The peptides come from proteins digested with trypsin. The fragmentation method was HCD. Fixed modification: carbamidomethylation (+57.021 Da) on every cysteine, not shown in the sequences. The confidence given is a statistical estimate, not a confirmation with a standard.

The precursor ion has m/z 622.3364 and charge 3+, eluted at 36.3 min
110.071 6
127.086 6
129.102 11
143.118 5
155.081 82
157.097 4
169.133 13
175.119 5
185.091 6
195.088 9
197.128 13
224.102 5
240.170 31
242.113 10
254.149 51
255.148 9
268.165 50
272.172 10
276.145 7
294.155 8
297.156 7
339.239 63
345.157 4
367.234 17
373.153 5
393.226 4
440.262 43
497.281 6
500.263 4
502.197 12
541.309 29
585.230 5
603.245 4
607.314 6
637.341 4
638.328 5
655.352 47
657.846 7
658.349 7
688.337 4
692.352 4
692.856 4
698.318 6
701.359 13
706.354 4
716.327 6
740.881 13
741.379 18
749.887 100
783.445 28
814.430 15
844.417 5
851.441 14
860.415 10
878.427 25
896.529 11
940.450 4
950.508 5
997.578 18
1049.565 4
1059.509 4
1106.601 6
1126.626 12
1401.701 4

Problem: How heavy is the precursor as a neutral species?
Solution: In daltons, 1863.987, from (m/z − 1.00728) × 3.

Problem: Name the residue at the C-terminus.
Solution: R, arginine.

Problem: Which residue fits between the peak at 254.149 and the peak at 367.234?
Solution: With a residue mass of 113.084, leucine or isoleucine (L/I) matches the gap of 113.085.

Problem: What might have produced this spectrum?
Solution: {"VPGIPSGMETLKNTPAPR": "very high, 99%"}

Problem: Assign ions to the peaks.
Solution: 127.086 -> int(PG-28); 155.081 -> int(PG); 157.097 -> int(PS-28); 169.133 -> a2; 175.119 -> y1; 185.091 -> int(PS); 197.128 -> b2; 224.102 -> int(PSG-18); 242.113 -> int(PSG); 254.149 -> b3; 255.148 -> y2-17; 268.165 -> int(PGI); 272.172 -> y2; 339.239 -> a4; 367.234 -> b4; 373.153 -> int(PSGM); 440.262 -> y4; 502.197 -> int(PSGME); 541.309 -> y5; 603.245 -> int(PSGMET); 637.341 -> y6-18; 638.328 -> y6-17; 655.352 -> y6; 657.846 -> y12^2; 658.349 -> y12^2 M+1; 692.352 -> y13-18^2; 692.856 -> y13-18^2 M+1; 701.359 -> y13^2; 740.881 -> y14-18^2; 741.379 -> y14-17^2; 749.887 -> y14^2; 783.445 -> y7; 896.529 -> y8; 997.578 -> y9; 1126.626 -> y10

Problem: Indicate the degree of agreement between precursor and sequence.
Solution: With a calculated m/z of 622.3365, the error comes to -0.2 ppm.

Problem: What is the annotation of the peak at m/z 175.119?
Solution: m/z 175.119 is y1: the last residue (R), charge 1+.

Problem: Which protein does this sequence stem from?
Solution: Sulfotransferase 1A2 (SULT1A2, P50226), residues 86 to 103.

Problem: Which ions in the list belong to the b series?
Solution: b2, b3 and b4.